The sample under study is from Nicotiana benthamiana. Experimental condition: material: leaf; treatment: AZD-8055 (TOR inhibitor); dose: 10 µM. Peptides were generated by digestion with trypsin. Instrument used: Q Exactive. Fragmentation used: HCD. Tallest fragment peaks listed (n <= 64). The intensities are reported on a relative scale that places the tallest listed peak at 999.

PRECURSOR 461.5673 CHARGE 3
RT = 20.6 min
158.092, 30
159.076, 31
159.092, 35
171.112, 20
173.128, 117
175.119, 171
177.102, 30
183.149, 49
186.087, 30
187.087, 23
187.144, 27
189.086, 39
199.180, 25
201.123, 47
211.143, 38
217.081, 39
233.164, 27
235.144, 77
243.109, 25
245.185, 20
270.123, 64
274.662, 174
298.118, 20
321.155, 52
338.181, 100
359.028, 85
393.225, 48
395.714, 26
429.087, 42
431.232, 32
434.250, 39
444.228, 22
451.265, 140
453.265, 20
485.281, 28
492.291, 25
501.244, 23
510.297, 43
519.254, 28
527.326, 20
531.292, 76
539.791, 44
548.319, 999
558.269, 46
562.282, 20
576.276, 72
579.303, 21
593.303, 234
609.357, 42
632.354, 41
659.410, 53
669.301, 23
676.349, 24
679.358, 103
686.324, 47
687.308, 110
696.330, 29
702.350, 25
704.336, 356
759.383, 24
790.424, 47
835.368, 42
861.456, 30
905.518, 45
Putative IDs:
- KGFEGGQMPLYR [99%]
Modifications: none
Theoretical neutral mass: 1381.6813 Da
Mass error: -0.9 ppm
Intensity explained: 61%
Bond coverage: 7 of 11
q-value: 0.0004
Neutral mass: 1381.680 Da
Residues whose order the peaks leave open: K1-G5
Annotated peaks:
175.119 y1
338.181 y2
451.265 y3
548.319 y4
274.662 y4(2+)
679.358 y5
519.254 b5
576.276 b6
704.336 b7
835.368 b8
158.092 y1-17
321.155 y2-17
531.292 y4-17
444.228 b4-18
501.244 b5-18
558.269 b6-18
686.324 b7-18
687.308 b7-17
183.149 internal PL-28
186.087 internal GQ
211.143 internal PL
243.109 internal GGQ